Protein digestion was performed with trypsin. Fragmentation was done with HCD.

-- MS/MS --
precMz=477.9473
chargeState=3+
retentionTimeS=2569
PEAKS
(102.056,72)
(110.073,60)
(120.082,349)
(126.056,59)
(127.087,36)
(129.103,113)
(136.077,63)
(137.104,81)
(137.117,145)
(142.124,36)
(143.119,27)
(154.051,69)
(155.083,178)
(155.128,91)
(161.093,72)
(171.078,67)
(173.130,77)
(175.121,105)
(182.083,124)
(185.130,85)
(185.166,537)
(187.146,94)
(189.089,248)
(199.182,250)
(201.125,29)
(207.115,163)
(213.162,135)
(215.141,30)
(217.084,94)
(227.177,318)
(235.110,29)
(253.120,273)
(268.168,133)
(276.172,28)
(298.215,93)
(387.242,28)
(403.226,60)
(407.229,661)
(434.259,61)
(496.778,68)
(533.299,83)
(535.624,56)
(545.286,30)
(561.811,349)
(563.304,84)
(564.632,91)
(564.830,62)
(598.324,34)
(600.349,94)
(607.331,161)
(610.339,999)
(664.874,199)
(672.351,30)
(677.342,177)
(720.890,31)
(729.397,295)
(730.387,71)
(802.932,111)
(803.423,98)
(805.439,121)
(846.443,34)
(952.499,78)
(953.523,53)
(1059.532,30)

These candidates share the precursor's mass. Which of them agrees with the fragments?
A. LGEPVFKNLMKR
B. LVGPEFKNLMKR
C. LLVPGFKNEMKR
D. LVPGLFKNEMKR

LVPGLFKNEMKR, listed as D. Totals of matched b and y ions: 2 for A, 5 for B, 8 for C and 11 for D.

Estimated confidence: near certain, 99%
Peak labels: E immonium at 102.056, F immonium at 120.082, y1 at 175.121, a2 at 185.166, b2 at 213.162, internal PGL at 268.168, y6^2 at 403.226, y10^3 at 407.229, y3 at 434.259, y8^2 at 533.299, y4-H2O at 545.286, y9^2 at 561.811, y4 at 563.304, y10^2 at 610.339, y5 at 677.342, y6 at 805.439, y7 at 952.499